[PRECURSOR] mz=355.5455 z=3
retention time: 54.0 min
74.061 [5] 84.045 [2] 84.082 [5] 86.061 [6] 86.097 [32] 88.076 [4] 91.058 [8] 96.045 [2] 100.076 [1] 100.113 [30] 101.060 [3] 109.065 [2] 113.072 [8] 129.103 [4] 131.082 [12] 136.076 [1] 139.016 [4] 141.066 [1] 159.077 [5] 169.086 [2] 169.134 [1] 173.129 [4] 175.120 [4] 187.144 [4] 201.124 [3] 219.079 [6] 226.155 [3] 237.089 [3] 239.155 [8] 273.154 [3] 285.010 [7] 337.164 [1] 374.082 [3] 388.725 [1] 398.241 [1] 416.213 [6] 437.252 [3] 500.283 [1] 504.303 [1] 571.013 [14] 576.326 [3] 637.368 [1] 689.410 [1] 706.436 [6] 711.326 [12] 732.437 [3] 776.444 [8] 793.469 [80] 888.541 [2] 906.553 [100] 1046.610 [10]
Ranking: {"GTISLRVYR": "99%"}
Error: +0.8 ppm
Intensity explained: 62%
Cleavages seen: 6 of 8
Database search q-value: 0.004
Protein match: Reticulon-2 (RTN2, O75298)
Residues: 390-398
Protein's organism: Homo sapiens
Order not shown by the fragments: L5-R6, V7-Y8
Labelled peaks: 74.061 immonium T, 86.097 immonium L/I, 131.082 a2, 136.076 immonium Y, 141.066 b2-H2O, 159.077 b2, 173.129 internal-IS-CO, 175.120 y1, 201.124 internal-IS, 388.725 y6-NH3 2+, 437.252 y3, 504.303 y8 2+, 576.326 y4-NH3, 689.410 y5-NH3, 706.436 y5, 776.444 y6-NH3, 793.469 y6, 888.541 y7-H2O, 906.553 y7

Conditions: The sample analysed here came from Homo sapiens. Recorded for this sample: material: lung tumor tissue; clinical group: non-small cell lung carcinoma; extract: MHC class I immunoprecipitation (W6/32), eluted peptides. No protease was used to prepare these peptides. Spectra from orbitrap.